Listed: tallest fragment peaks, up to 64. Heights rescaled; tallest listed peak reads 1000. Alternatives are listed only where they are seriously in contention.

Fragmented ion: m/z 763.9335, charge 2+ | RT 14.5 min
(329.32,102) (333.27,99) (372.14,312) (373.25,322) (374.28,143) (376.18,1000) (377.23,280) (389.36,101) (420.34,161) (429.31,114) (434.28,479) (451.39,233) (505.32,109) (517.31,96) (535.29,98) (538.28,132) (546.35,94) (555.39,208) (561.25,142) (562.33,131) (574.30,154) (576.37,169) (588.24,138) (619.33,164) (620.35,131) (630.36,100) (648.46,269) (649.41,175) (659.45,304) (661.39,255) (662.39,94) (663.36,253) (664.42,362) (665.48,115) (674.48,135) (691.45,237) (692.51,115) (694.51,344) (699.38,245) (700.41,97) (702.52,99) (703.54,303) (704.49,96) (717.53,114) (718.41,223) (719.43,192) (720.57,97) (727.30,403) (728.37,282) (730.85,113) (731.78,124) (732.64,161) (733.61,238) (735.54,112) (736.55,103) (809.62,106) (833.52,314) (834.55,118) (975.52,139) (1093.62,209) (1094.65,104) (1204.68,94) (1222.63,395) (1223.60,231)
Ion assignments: 434.28 -> b1, 451.39 -> y1, 505.32 -> b2, 619.33 -> b3, 694.51 -> y4, 718.41 -> b4, 809.62 -> y5, 833.52 -> b5, 834.55 -> b5+i, 975.52 -> b7, 1093.62 -> y8, 1094.65 -> y8+i
Peptide: (itraq8)-EANVDAATK(itraq8)
Probability correct: 99%
Not ruled out: n/a
Mods: an iTRAQ 8-plex tag on the N-terminus and an iTRAQ 8-plex tag on K9 | Theoretical neutral mass: 1525.8561 Da | Precursor error: -2.4 ppm | Cleavages seen: 7 of 8 | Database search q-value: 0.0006 | Protein: Ankyrin-3 (Ank3, O70511) | Observed mass: 1525.852 Da | Residues whose order the peaks leave open: none

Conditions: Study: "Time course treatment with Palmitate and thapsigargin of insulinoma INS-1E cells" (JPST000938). The sample originates from Rattus rattus. Sample details: material: INS-1E insulinoma cells; strain: INS-1E. Peptides were produced with trypsin as the protease. Instrument used: LTQ Orbitrap Velos. Fragmentation used: CID. Fragment tolerance: 0.5 m/z.